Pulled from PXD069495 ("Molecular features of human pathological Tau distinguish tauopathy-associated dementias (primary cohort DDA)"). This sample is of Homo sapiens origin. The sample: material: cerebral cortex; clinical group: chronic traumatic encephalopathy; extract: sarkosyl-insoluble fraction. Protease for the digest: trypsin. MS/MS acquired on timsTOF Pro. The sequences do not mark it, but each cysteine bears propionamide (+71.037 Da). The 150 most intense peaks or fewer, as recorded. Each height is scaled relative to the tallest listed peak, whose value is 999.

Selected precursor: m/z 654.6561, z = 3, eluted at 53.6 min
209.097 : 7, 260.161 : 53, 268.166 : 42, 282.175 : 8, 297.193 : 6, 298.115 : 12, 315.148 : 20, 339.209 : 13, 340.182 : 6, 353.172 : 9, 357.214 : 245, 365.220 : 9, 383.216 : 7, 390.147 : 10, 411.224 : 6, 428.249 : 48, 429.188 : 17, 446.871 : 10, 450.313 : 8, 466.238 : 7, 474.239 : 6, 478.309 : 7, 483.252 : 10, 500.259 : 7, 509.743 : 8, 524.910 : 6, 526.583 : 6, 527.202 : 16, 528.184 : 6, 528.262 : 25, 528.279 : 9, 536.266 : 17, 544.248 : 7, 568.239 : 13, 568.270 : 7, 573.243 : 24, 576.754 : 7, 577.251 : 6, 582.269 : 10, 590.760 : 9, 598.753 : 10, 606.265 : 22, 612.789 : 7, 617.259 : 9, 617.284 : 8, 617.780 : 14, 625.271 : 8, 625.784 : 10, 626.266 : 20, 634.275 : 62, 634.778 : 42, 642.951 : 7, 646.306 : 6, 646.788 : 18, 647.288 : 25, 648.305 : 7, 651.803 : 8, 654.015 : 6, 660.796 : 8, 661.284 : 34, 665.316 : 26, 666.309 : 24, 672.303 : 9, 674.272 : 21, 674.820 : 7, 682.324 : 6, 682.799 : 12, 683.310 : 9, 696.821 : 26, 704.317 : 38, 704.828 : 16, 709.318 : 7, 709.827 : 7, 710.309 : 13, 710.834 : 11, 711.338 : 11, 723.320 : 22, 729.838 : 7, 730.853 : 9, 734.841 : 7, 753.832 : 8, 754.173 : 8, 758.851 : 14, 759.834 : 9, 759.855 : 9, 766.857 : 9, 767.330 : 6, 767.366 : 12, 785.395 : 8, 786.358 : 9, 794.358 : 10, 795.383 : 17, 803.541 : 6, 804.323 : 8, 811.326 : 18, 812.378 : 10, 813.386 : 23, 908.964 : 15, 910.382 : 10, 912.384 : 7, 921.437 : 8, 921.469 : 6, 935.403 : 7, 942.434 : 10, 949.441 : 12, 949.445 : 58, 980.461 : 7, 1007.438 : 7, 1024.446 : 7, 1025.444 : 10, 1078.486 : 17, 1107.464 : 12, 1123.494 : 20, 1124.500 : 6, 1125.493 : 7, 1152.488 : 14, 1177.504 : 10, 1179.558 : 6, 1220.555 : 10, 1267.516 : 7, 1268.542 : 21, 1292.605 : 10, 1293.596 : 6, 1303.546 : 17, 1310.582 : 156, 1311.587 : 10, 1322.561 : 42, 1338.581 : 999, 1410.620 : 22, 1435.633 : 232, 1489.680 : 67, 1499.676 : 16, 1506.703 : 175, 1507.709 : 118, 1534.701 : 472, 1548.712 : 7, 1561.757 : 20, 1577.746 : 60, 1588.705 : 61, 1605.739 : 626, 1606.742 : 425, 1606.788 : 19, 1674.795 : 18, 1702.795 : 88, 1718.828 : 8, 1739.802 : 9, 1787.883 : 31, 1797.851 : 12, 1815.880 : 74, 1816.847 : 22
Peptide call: WQNVHFHCSGAPVAPLQ, probability 0.99
Molecular formula: C89H128N26O23S | Precursor error: +5.0 ppm | Intensity explained: 76% | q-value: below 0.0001 | Source protein: Calcium/calmodulin-dependent protein kinase type II subunit beta (CAMK2B, Q13554) | Location: 650-666 | Order not shown by the fragments: W1-Q2, S9-G10
Ion assignments: 260.161 = y2 | 357.214 = y3 | 428.249 = y4 | 315.148 = b2 | 429.188 = b3 | 528.262 = b4 | 665.316 = b5 | 812.378 = b6 | 949.441 = b7 | 1123.494 = b8 | 634.275 = b10²⁺ | 1338.581 = b11 | 1435.633 = b12 | 1534.701 = b13 | 1605.739 = b14 | 1702.795 = b15 | 1815.880 = b16 | 340.182 = y3-NH3 | 411.224 = y4-NH3 | 298.115 = b2-NH3 | 625.271 = b10-H2O²⁺ | 660.796 = b11-H2O²⁺ | 661.284 = b11-NH3²⁺ | 709.318 = b12-H2O²⁺ | 758.851 = b13-H2O²⁺ | 1588.705 = b14-NH3 | 1797.851 = b16-H2O | 500.259 = a4 | 1310.582 = a11 | 1506.703 = a13 | 1577.746 = a14 | 1674.795 = a15 | 1787.883 = a16 | 268.166 = int. APV | 365.220 = int. PVAP | 390.147 = int. CSGA | 634.778 = b10²⁺ isotope | 1124.500 = b8 isotope | 1311.587 = a11 isotope | 1507.709 = a13 isotope | 1606.742 = b14 isotope